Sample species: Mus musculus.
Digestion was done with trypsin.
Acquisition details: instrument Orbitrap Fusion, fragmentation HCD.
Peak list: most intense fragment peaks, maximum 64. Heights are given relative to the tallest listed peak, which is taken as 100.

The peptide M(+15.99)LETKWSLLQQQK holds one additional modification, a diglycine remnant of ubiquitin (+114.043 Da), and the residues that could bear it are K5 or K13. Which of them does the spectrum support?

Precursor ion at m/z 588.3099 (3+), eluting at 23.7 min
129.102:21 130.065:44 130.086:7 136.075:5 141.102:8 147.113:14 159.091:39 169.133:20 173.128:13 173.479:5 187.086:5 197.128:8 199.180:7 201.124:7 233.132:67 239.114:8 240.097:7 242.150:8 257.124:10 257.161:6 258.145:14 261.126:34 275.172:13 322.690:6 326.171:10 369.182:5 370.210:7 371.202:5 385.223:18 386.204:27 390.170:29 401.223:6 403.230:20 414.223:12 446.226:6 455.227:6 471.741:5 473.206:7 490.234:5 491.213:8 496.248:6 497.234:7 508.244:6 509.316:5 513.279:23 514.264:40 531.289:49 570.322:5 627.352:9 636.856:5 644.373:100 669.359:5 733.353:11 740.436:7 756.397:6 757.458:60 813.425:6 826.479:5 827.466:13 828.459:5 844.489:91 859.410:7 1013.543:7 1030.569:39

K5 is the modified position, so the peptide reads M(+15.99)LETK(+114.04)WSLLQQQK. The signal assigned to y5 at 644.373, y6 at 757.458 and y7 at 844.489 is compatible with K5 and not with K13.

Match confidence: very strong, 99%
Marked peaks:
| m/z | ion |
|---|---|
| 129.102 | y1-H2O |
| 130.086 | y1-NH3 |
| 147.113 | y1 |
| 159.091 | Imm-W |
| 173.128 | int(SL-CO) |
| 197.128 | b2-CH4SO |
| 201.124 | int(SL) |
| 233.132 | a2 |
| 242.150 | int(LQ) |
| 257.124 | int(QQ) |
| 257.161 | y2-H2O |
| 258.145 | y2-NH3 |
| 261.126 | b2 |
| 275.172 | y2 |
| 322.690 | y5 2+ |
| 326.171 | b3-CH4SO |
| 370.210 | int(LQQ) |
| 386.204 | y3-NH3 |
| 390.170 | b3 |
| 403.230 | y3 |
| 473.206 | b4-H2O |
| 491.213 | b4 |
| 513.279 | y4-H2O |
| 514.264 | y4-NH3 |
| 531.289 | y4 |
| 627.352 | y5-NH3 |
| 636.856 | y9 2+ |
| 644.373 | y5 |
| 669.359 | b5-CH4SO |
| 733.353 | b5 |
| 740.436 | y6-NH3 |
| 757.458 | y6 |
| 826.479 | y7-H2O |
| 827.466 | y7-NH3 |
| 844.489 | y7 |
| 1013.543 | y8-NH3 |
| 1030.569 | y8 |